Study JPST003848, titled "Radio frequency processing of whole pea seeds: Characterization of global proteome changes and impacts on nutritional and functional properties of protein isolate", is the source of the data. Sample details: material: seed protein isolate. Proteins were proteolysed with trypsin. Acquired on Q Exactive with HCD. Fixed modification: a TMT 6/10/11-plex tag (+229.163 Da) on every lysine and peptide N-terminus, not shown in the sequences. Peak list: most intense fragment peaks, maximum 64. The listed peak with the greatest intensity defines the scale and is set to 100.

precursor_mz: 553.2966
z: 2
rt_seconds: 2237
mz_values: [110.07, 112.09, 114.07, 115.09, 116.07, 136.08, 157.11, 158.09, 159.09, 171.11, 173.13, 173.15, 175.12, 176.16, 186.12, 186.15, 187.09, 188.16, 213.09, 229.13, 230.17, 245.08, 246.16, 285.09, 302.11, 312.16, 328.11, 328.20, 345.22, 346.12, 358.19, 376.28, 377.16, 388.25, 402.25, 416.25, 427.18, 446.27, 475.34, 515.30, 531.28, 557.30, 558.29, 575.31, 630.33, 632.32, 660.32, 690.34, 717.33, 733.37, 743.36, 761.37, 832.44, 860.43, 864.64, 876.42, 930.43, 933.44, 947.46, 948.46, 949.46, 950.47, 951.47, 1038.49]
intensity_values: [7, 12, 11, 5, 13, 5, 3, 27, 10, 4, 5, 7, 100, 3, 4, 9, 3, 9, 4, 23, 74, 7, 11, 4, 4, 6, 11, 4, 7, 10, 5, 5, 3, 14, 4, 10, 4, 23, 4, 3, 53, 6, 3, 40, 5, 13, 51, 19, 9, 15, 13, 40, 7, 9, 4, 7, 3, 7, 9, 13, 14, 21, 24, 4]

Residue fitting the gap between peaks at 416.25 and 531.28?
Observed difference: 115.03. Matching residue: aspartate (D). Residue mass: 115.03.

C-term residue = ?
It is arginine (R).

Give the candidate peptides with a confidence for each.
1. WDETVAR | very strong, 99%

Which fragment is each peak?
ion	m/z
imm. R-NH3	112.09
y1-H2O	157.11
y1-NH3	158.09
imm. W	159.09
internal-VA	171.11
y1	175.12
y2-NH3	229.13
tag ion	230.17
internal-DE	245.08
y2	246.16
internal-DET-H2O	328.11
y3-NH3	328.20
y3	345.22
internal-DET	346.12
a1	388.25
b1	416.25
y4	446.27
b2	531.28
y5-H2O	557.30
y5-NH3	558.29
y5	575.31
a3	632.32
b3	660.32
y6	690.34
a4	733.37
b4-H2O	743.36
b4	761.37
a5	832.44
b5	860.43

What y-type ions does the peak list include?
y1, y2, y3, y4, y5 and y6.

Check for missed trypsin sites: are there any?
No site was missed.

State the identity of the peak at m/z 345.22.
m/z 345.22 represents y3, namely the last 3 residues (VAR), charge 1+.